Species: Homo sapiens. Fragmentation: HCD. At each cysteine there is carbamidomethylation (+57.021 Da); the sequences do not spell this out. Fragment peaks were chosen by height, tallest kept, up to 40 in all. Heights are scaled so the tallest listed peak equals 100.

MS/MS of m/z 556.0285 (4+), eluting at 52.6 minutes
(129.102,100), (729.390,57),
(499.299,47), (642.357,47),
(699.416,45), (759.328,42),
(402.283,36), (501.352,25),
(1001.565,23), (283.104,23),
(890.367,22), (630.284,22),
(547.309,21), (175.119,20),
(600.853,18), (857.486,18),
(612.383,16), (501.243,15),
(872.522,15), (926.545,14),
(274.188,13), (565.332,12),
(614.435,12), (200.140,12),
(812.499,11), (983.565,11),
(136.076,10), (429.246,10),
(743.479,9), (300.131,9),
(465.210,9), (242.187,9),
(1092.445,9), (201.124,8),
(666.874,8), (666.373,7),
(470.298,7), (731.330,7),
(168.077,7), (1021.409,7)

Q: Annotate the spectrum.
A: 175.119: y1 | 274.188: y2 | 402.283: y3 | 501.352: y4 | 614.435: y5 | 743.479: y6 | 872.522: y7 | 1001.565: y8 | 565.332: y9²⁺ | 600.853: y10²⁺ | 666.373: y11²⁺ | 501.243: b4 | 630.284: b5 | 759.328: b6 | 890.367: b7 | 1021.409: b8 | 1092.445: b9 | 731.330: a6 | 470.298: int ELVK | 666.874: y11²⁺ iso1

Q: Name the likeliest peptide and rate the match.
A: SRQEEEMMAKEEELVKVR
Confidence: 0.99
Other contenders: n/a

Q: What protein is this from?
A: Myosin-9 (MYH9, P35579), residues 841 to 858.

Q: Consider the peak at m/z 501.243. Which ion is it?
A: Ion b4 is the peak at m/z 501.243: the first 4 residues (SRQE), charge 1+.

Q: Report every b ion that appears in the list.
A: b4, b5, b6, b7, b8 and b9.

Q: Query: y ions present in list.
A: y1, y2, y3, y4, y5, y6, y7, y8, y9, y10 and y11.